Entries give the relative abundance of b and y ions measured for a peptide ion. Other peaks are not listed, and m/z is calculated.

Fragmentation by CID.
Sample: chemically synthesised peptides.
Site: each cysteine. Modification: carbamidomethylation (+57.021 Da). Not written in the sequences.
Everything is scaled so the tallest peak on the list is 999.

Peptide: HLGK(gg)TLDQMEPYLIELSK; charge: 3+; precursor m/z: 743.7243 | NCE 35
<peaks>
962.556|999 y8+
634.309|639 b10++
481.781|320 y8++
1091.598|210 y9+
476.271|130 y4+
569.787|120 b9++
589.356|120 y5+
1267.610|120 b10+
702.440|110 y6+
764.441|110 b6+
877.451|110 b14++
879.468|110 b7+
820.909|100 b13++
504.267|90 b8++
251.150|80 b2+
1222.639|80 y10+
990.011|70 y16++
1046.553|70 y17++
440.238|60 b7++
611.823|60 y10++
682.835|60 b11++
865.503|60 y7+
1007.527|60 b8+
550.310|40 b4+
651.357|40 b5+
675.852|40 y11++
998.514|40 b16++
1138.567|40 b9+
347.229|30 y3+
546.303|30 y9++
733.366|30 y12++
941.972|30 b15++
234.145|20 y2+
789.908|20 y13++
961.501|20 y15++
382.724|10 b6++
840.432|10 y14++
1042.030|10 b17++
1350.697|10 y11+
</peaks>

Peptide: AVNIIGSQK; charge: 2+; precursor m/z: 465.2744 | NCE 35
<peaks>
532.309|999 y5+
759.436|939 y7+
419.225|719 y4+
398.240|559 b4+
511.324|380 b5+
380.222|300 y7++
285.156|290 b3+
362.203|260 y3+
645.393|230 y6+
171.113|200 b2+
568.345|140 b6+
783.436|40 b8+
429.756|30 y8++
147.113|20 y1+
275.171|20 y2+
655.377|20 b7+
</peaks>

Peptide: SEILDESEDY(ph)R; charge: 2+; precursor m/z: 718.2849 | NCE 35
<peaks>
993.320|999 y7+
749.250|629 y5+
1106.404|579 y8+
610.248|539 y9++
687.320|420 b6+
330.166|350 b3+
878.293|300 y6+
418.149|240 y2+
443.250|210 b4+
674.769|200 y10++
662.218|190 y4+
558.277|180 b5+
1018.421|170 b9+
533.176|160 y3+
1219.488|160 y9+
217.082|150 b2+
553.706|130 y8++
774.352|120 b7+
903.394|90 b8+
375.129|50 y5++
1261.451|40 b10+
439.650|30 y6++
497.163|30 y7++
</peaks>

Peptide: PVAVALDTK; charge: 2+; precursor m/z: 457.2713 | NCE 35
<peaks>
717.414|999 y7+
666.382|400 b7+
248.160|320 y2+
197.128|230 b2+
547.309|180 y5+
646.377|170 y6+
268.166|120 b3+
367.234|80 b4+
816.483|70 y8+
438.271|50 b5+
476.271|40 y4+
551.355|40 b6+
363.187|30 y3+
767.430|10 b8+
</peaks>

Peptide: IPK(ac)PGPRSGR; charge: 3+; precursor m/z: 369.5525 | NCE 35
<peaks>
497.283|999 y9++
448.757|205 y8++
363.704|151 y7++
381.250|27 b3+
268.166|14 b5++
475.274|14 y4+
</peaks>

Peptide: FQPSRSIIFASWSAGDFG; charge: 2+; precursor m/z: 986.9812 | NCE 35
<peaks>
849.418|999 y16++
929.520|789 b8+
1147.626|519 b10+
949.465|390 b17++
1076.589|380 b9+
875.931|370 b16++
1044.442|300 y10+
1420.737|290 b12+
826.337|280 y8+
816.436|270 b7+
739.305|190 y7+
1234.658|190 b11+
1697.828|190 y16+
553.225|170 y6+
1157.526|150 y11+
897.374|140 y9+
913.447|90 y17++
466.193|70 y5+
1507.769|70 b13+
1578.806|70 b14+
789.907|60 b14++
800.891|60 y15++
460.219|40 b4+
754.388|40 b13++
818.418|40 b15++
1357.642|40 y13+
395.156|30 y4+
616.320|30 b5+
703.352|30 b6+
710.872|20 b12++
1270.610|20 y12+
574.317|10 b10++
617.833|10 b11++
757.375|10 y14++
1635.828|10 b15+
</peaks>

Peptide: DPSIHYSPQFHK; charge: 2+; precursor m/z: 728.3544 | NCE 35
<peaks>
670.841|999 y11++
622.315|70 y10++
1043.506|70 y8+
906.447|60 y7+
522.257|50 y8++
743.383|40 y6+
655.302|30 b11++
656.352|30 y5+
550.262|20 b5+
578.799|20 y9++
713.325|20 b6+
1172.537|20 b10+
800.357|10 b7+
1025.469|10 b9+
</peaks>

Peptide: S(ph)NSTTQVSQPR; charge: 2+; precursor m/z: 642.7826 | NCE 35
<peaks>
272.172|999 y2+
487.262|739 y4+
586.331|400 y5+
400.230|370 y3+
1013.394|280 b9+
916.485|250 y8+
815.437|200 y7+
714.389|190 y6+
798.303|170 b7+
571.176|90 b5+
1003.517|70 y9+
282.049|60 b2+
885.335|60 b8+
470.128|50 b4+
699.234|50 b6+
369.081|30 b3+
559.283|30 y10++
502.262|20 y9++
357.698|10 y6++
408.222|10 y7++
458.746|10 y8++
1110.446|10 b10+
</peaks>

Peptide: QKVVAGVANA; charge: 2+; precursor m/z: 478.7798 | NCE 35
<peaks>
434.256|999 b9++
682.425|152 b7+
275.135|135 y3+
502.262|135 y6+
455.298|102 b4+
753.462|102 b8+
431.225|85 y5+
204.098|68 y2+
414.751|68 y9++
700.399|68 y8+
526.335|51 b5+
356.229|34 b3+
377.235|34 b8++
601.330|17 y7+
</peaks>

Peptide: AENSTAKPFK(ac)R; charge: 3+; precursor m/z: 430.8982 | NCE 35
<peaks>
545.804|999 y9++
201.087|120 b2+
488.782|100 y8++
610.325|80 y10++
173.116|70 y2++
445.266|50 y7++
589.346|50 y4+
295.176|40 y4++
394.742|40 y6++
315.130|20 b3+
359.224|10 y5++
402.162|10 b4+
</peaks>

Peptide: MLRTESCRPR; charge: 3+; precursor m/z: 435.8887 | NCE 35
<peaks>
338.171|999 y5++
631.323|380 b5+
272.172|180 y2+
517.747|170 b8++
453.217|140 y7++
566.273|140 b9++
175.119|80 y1+
401.233|60 b3+
587.809|60 y9++
502.281|50 b4+
294.655|40 y4++
402.693|40 y6++
588.303|40 y4+
245.132|30 b2+
531.267|30 y8++
718.355|30 b6+
359.681|20 b6++
428.273|20 y3+
316.165|10 b5++
878.386|10 b7+
</peaks>

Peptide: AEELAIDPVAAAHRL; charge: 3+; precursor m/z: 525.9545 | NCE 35
<peaks>
688.388|999 y13++
567.336|859 y5+
623.867|490 y12++
475.264|320 y9++
417.751|260 y8++
514.251|230 b5+
201.087|220 b2+
443.214|180 b4+
330.130|160 b3+
531.806|160 y10++
496.299|80 y4+
638.373|80 y6+
425.262|50 y3+
627.335|40 b6+
834.494|30 y8+
319.690|10 y6++
752.910|10 y14++
</peaks>